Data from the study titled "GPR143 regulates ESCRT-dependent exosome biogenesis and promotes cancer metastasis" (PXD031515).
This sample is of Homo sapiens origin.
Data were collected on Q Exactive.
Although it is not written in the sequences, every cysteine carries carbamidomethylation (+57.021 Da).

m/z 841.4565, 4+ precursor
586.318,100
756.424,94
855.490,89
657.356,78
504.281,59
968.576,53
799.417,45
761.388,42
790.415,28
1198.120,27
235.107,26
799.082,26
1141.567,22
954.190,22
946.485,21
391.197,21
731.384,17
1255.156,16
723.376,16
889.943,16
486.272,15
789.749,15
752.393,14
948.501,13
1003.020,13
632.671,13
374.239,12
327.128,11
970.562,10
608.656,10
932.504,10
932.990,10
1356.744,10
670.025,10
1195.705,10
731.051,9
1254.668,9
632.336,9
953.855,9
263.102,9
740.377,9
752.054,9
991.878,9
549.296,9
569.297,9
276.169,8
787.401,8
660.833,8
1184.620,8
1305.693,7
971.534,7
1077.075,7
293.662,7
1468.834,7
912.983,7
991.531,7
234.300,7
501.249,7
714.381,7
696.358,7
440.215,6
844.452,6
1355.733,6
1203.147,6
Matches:
1. DFKIPM(ox)VLHLFDTLHALCNLLVVAPDNLK	99%
Theoretical neutral mass: 3361.7931 Da | Intensity explained: 78% | Bonds covered: 17 of 28 | Protein match: Exocyst complex component 5 (EXOC5, O00471) | Protein positions: 644-672 | Protein's organism: Homo sapiens | Neutral mass: 3361.797 Da | Residues whose order the peaks leave open: D1-F2, P5-H9, F11-T13, L14-H15, P25-D26, N27-K29
Peak labels:
586.318,100 (y(5))
756.424,94 (y(7))
855.490,89 (y(8))
657.356,78 (y(6))
504.281,59 (b(4))
968.576,53 (y(9))
799.417,45 (b(20)³⁺ 13C)
761.388,42 (b(19)³⁺)
790.415,28 (?)
1198.120,27 (b(20)²⁺)
235.107,26 (a(2))
799.082,26 (b(20)³⁺)
1141.567,22 (b(19)²⁺)
954.190,22 (y(25)³⁺ 13C)
946.485,21 (?)
391.197,21 (b(3))
731.384,17 (?)
1255.156,16 (b(21)²⁺ 13C)
723.376,16 (b(18)³⁺)
889.943,16 (?)
486.272,15 (b(4)-H2O)
789.749,15 (?)
752.393,14 (?)
948.501,13 (?)
1003.020,13 (?)
632.671,13 (b(16)³⁺ 13C)
374.239,12 (y(3))
327.128,11 (internal PDN)
970.562,10 (?)
608.656,10 (b(15)³⁺)
932.504,10 (?)
932.990,10 (?)
1356.744,10 (y(12) 13C)
670.025,10 (b(17)³⁺)
1195.705,10 (y(11))
731.051,9 (?)
1254.668,9 (b(21)²⁺)
632.336,9 (b(16)³⁺)
953.855,9 (y(25)³⁺)
263.102,9 (b(2))
740.377,9 (?)
752.054,9 (?)
991.878,9 (y(26)³⁺ 13C)
549.296,9 (b(9)²⁺)
569.297,9 (y(5)-NH3)
276.169,8 (internal FK)
787.401,8 (b(13)²⁺)
660.833,8 (?)
1184.620,8 (?)
1305.693,7 (?)
971.534,7 (?)
1077.075,7 (y(19)²⁺)
293.662,7 (y(5)²⁺)
1468.834,7 (y(13))
912.983,7 (?)
991.531,7 (y(26)³⁺)
234.300,7 (?)
501.249,7 (internal LCNL)
714.381,7 (?)
696.358,7 (?)
440.215,6 (internal PDNL)
844.452,6 (?)
1355.733,6 (y(12))
1203.147,6 (?)